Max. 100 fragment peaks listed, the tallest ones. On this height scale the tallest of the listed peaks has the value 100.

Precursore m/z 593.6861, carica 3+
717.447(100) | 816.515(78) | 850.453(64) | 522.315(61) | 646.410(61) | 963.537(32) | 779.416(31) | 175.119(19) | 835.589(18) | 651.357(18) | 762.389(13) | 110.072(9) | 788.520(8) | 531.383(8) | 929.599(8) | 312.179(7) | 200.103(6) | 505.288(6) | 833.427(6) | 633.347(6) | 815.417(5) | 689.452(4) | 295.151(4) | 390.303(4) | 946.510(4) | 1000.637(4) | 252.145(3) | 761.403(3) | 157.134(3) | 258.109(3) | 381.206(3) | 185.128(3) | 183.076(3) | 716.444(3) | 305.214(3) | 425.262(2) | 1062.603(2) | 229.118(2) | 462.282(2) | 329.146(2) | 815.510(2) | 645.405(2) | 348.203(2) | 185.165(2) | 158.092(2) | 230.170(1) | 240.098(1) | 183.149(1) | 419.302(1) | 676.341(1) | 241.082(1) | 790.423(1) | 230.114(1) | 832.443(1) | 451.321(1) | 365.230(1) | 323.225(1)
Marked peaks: immonium H = 110.072, internal IA-CO = 157.134, y1-NH3+ = 158.092, y1+ = 175.119, internal IA = 185.128, internal AQ = 200.103, internal LD = 229.118, internal QE-CO = 230.114, internal QE-H2O = 240.098, internal QE = 258.109, y2-NH3+ = 295.151, whole tag = 305.214, y2+ = 312.179, internal AQE = 329.146, internal PLH = 348.203, y6-H2O++ = 381.206, a1+ = 390.303, y3+ = 425.262, y4-NH3+ = 505.288, y4+ = 522.315, b2+ = 531.383, y5-H2O+ = 633.347, b3+ = 646.410, y5+ = 651.357, a4+ = 689.452, b4+ = 717.447, y6-H2O+ = 761.403, y6-NH3+ = 762.389, y6+ = 779.416, a5+ = 788.520, b5+ = 816.515, y7-H2O+ = 832.443, y7-NH3+ = 833.427, y7+ = 850.453, b6+ = 929.599, y8-NH3+ = 946.510, y8+ = 963.537, b7+ = 1000.637, y9+ = 1062.603
Proposed peptide: [TMTpro]-ILDAVIAQEPLHR [high, 99%]
Molecular formula: C74[13C]7H136N20[15N]2O22 | Monoisotopic mass: 1778.0375 Da | Precursor error: -0.6 ppm | Explained intensity: 92% | Protein match: 116 kDa U5 small nuclear ribonucleoprotein component (EFTUD2, A0A9F2N6V5) | Residues: 791-803

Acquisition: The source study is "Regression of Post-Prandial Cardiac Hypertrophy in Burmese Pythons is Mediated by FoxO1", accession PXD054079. The sample comes from Python bivittatus. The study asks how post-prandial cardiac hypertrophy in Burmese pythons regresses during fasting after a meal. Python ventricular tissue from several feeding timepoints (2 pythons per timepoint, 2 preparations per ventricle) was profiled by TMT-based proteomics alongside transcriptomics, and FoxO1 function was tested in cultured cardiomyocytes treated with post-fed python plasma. Conditions of this sample: material: heart ventricle tissue; mixed: pooled feeding timepoints (TMT multiplex). Proteins were digested with trypsin. Measured on Q Exactive HF-X. Charge deconvolution was applied to those fragments whose charge was readable.